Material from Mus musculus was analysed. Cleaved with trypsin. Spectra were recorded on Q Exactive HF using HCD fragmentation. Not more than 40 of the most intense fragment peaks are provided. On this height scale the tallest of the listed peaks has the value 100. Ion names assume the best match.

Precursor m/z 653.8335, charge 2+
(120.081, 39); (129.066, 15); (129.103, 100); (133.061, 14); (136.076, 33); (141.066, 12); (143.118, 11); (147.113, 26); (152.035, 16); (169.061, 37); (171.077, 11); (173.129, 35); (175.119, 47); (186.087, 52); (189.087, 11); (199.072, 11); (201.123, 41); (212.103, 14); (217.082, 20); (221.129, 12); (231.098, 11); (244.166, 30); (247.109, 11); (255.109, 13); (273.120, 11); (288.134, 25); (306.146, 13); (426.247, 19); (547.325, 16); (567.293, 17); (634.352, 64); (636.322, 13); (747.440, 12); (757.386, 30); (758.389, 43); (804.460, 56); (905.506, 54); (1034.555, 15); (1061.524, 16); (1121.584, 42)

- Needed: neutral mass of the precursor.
  Neutral mass: 1305.652 Da; formula: (m/z − 1.00728) × 2.

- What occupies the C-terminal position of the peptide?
  R, arginine.

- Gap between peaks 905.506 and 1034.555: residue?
  The residue mass of glutamate (E) is 129.043, which matches the gap of 129.049.

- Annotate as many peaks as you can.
  y1 (175.119) | y5 (547.325) | y6 (634.352) | y7 (747.440) | y8 (804.460) | y9 (905.506) | y10 (1034.555) | y11 (1121.584) | b2 (186.087) | b3 (273.120) | b2-NH3 (169.061) | b3-H2O (255.109)

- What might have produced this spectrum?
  {"GQSETGISSATLR": "very strong, 99%"}

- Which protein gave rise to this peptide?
  Acyl-coenzyme A synthetase ACSM1, mitochondrial (Acsm1, Q91VA0), residues 364 to 376.

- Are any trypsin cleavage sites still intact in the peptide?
  The peptide contains none.